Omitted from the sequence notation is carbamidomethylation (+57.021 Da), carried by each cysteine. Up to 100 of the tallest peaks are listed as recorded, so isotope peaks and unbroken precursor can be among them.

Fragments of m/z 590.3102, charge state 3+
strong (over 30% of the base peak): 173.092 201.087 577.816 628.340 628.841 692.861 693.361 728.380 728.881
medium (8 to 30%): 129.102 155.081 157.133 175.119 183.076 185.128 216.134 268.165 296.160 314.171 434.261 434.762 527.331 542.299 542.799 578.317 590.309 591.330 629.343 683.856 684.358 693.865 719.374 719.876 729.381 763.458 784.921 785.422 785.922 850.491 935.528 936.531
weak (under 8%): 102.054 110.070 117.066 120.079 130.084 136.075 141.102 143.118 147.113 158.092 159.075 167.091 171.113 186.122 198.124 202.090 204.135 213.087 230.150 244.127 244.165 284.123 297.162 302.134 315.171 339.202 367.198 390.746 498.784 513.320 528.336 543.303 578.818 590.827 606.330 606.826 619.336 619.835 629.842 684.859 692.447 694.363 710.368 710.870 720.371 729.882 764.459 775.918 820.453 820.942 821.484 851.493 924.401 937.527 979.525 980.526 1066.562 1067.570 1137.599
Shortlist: {"EALAETASESPRPALAR": "near certain, 99%"}
Modifications: none | Chemical formula: C74H125N23O27 | Mass error: -1.6 ppm | Matched intensity: 84% | Bond coverage: 11 of 16 | Source protein: Na(+)/H(+) exchange regulatory cofactor NHE-RF (NHERF1, F7C1X7) | Location: 299-315 | Protein's organism: Equus caballus
Peak labels:
  102.05 a(1)
  157.13 int AL-CO
  158.09 y(1)-NH3
  159.08 int AS
  173.09 a(2)
  175.12 y(1)
  183.08 b(2)-H2O
  185.13 int AL
  201.09 b(2)
  202.09 b(2) M+1
  284.12 int AET-H2O
  296.16 b(3)-H2O
  297.16 b(3)-H2O M+1
  302.13 int AET
  314.17 b(3)
  315.17 b(3) M+1
  367.20 b(4)-H2O
  390.75 y(7)++
  434.26 y(8)++
  434.76 y(8)++ M+1
  498.78 y(9)++
  527.33 y(5)
  528.34 y(5) M+1
  542.30 y(10)++
  542.80 y(10)++ M+1
  543.30 y(10)++ M+2
  577.82 y(11)++
  578.32 y(11)++ M+1
  578.82 y(11)++ M+2
  590.31 precursor+++
  619.34 y(12)-H2O++
  619.84 y(12)-H2O++ M+1
  628.34 y(12)++
  628.84 y(12)++ M+1
  629.34 y(12)++ M+2
  629.84 y(12)++ M+3
  683.86 y(13)-H2O++
  684.36 y(13)-H2O++ M+1
  684.86 y(13)-H2O++ M+2
  692.86 y(13)++
  693.36 y(13)++ M+1
  693.87 y(13)++ M+2
  694.36 y(13)++ M+3
  719.37 y(14)-H2O++
  719.88 y(14)-H2O++ M+1
  728.38 y(14)++
  728.88 y(14)++ M+1
  729.38 y(14)++ M+2
  729.88 y(14)++ M+3
  763.46 y(7)-NH3
  764.46 y(7)-NH3 M+1
  775.92 y(15)-H2O++
  784.92 y(15)++
  785.42 y(15)++ M+1
  785.92 y(15)++ M+2
  850.49 y(8)-NH3
  851.49 y(8)-NH3 M+1
  979.53 y(9)-NH3
  980.53 y(9)-NH3 M+1
  1066.56 y(10)-NH3
  1067.57 y(10)-NH3 M+1
  1137.60 y(11)-NH3

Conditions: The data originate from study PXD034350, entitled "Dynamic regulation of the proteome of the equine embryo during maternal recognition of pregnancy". The biological material was derived from Equus caballus. Recorded for this sample: material: embryo (conceptus). Digestion of the proteins employed trypsin. Spectra were acquired by HCD fragmentation; the instrument was Q Exactive HF.